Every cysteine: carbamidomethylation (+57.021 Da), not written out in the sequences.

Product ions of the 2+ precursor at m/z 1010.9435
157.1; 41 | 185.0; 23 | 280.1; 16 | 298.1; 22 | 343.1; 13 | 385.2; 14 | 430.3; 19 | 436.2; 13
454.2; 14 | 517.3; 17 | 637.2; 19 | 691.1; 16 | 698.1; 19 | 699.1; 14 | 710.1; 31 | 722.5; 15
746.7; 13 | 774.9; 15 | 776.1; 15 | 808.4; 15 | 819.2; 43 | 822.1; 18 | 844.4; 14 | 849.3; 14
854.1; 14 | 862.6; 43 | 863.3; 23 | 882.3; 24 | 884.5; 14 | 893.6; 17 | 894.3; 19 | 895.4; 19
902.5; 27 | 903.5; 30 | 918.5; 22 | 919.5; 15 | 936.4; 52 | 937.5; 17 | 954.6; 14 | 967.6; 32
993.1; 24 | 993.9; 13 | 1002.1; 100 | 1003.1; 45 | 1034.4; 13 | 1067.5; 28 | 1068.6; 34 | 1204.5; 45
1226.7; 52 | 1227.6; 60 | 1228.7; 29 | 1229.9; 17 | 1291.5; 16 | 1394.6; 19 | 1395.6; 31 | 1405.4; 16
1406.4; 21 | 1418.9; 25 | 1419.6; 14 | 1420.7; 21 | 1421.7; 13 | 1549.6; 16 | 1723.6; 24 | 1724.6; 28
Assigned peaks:
343.1  y3 +GMK(+8)
430.3  y4 +S
517.3  y5 +S
849.3  y9
936.4  y10 +S
1067.5  y11 +M
1204.5  y12 +H
1291.5  y13 +S
746.7  y16^2+ +SGG
1549.6  y17 +G
819.2  y18^2+ +S
1723.6  y19 +S
862.6  y19^2+
967.6  y21^2+ +PI
185.0  b2 +SP
298.1  b3 +I
385.2  b4 +S
280.1  b3-H2O
454.2  b5-H2O
157.1  a2
1002.1  p-H2O^2+
937.5  y10 isotope
1724.6  y19 isotope
First choice: SPISSGSGGSHMSGTSSSSGMK(+8), probability 99%
Elemental formula: C71[13C]6H129N23[15N]2O34S2; Share of listed intensity explained: 42%; Cleavages seen: 14 of 21; Protein match: Mediator of RNA polymerase II transcription subunit 1 (MED1, Q15648); Location: 1223-1244; Organism: Homo sapiens; Observed mass: 2019.872 Da; Order not shown by the fragments: S7-G9, G14-S17, G20-K22

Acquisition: Taxonomy: Homo sapiens. The mass spectrometer was Orbitrap Fusion. Fragment masses are of low resolution, good to about 0.5 m/z.